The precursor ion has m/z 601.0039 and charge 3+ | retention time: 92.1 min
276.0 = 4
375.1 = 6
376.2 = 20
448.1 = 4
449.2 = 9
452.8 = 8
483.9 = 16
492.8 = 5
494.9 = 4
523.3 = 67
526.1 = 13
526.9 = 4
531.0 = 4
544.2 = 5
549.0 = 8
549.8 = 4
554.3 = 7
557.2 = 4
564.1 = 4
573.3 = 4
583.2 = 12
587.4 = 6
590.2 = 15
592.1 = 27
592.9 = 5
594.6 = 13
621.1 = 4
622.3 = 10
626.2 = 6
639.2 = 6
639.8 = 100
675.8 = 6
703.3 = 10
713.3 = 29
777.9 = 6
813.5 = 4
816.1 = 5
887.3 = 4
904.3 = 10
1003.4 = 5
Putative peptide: (tmt)-M(ox)LDEAVFQVFK(tmt), probability 99%
PTMs: a TMT 6/10/11-plex tag on the N-terminus, oxidation on M1 and a TMT 6/10/11-plex tag on K11
Formula: C78[13C]8H135N15[15N]2O22S
Monoisotopic mass: 1799.9897 Da
Bond coverage: 5 of 10
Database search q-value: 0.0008
Protein match: Neuron navigator 1 (Nav1, Q8CH77)
Position in protein: 1455-1465
Observed mass: 1799.990 Da
Fragment matches:
  639.8 b9^2+
  523.3 y2
  713.3 b10^2+ or y10^2+
  376.2 y1
  526.1 b7^2+
  904.3 b6
  622.3 y3
  449.2 y5^2+
  452.8 b6^2+
  587.4 b3-H2O

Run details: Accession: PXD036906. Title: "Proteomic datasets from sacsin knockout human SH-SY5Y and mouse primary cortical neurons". The sample was prepared from Mus musculus. The proteins were cleaved with trypsin. The technique used to fragment the peptides was CID. Expect fragment mass errors of up to 0.5 m/z.